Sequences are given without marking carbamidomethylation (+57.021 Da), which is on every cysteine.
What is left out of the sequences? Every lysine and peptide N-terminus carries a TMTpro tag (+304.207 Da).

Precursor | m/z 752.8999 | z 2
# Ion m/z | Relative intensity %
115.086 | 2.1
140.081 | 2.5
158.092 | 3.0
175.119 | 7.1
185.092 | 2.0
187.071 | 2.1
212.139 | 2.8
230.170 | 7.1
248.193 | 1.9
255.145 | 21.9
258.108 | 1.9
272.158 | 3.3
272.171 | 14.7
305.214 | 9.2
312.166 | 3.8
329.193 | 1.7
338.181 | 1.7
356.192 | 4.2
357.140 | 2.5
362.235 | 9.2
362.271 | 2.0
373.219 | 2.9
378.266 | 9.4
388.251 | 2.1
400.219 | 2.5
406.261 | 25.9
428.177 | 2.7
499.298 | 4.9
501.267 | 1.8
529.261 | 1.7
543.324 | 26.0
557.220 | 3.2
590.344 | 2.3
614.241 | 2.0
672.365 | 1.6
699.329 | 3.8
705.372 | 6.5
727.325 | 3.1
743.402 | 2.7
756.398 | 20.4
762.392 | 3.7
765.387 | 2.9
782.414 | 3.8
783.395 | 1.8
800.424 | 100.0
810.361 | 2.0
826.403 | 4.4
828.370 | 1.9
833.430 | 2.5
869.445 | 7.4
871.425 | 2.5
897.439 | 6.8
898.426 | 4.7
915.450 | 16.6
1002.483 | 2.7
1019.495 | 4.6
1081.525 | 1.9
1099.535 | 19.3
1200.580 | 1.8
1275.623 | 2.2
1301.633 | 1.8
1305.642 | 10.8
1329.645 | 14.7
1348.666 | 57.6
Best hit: TPSN[Deamidated]GAEGLTPR
Confidence in the match: 0.99
Could also be: none close
Mods: deamidation on N4; Elemental formula: C57[13C]7H106N16[15N]2O23; Precursor neutral mass: 1503.785 Da
Peak labels: 175.119 y1 +R; 272.171 y2 +P; 373.219 y3 +T; 543.324 y5 +GL; 672.365 y6 +E; 743.402 y7 +A; 800.424 y8 +G; 915.450 y9 +N[Deamidated]; 1002.483 y10 +S; 1099.535 y11 +P; 406.261 b1 +T; 590.344 b3 +PS; 705.372 b4 +N[Deamidated]; 762.392 b5 +G; 833.430 b6 +A; 1019.495 b8 +EG; 158.092 y1-NH3; 255.145 y2-NH3; 356.192 y3-NH3; 782.414 y8-H2O; 783.395 y8-NH3; 897.439 y9-H2O; 898.426 y9-NH3; 1081.525 y11-H2O; 378.266 a1; 185.092 internal PS; 187.071 internal EG; 258.108 internal GAE; 272.158 internal GLT; 357.140 internal PSN[Deamidated]G; 428.177 internal PSN[Deamidated]GA; 557.220 internal PSN[Deamidated]GAE; 305.214 tag ion

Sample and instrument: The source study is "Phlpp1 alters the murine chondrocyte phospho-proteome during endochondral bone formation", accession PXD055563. The sample under study is from Mus musculus. Sample conditions: material: chondrocytes; extract: total protein (unenriched); fraction: 03. The protease used was trypsin. The spectra were recorded on Orbitrap Fusion Lumos.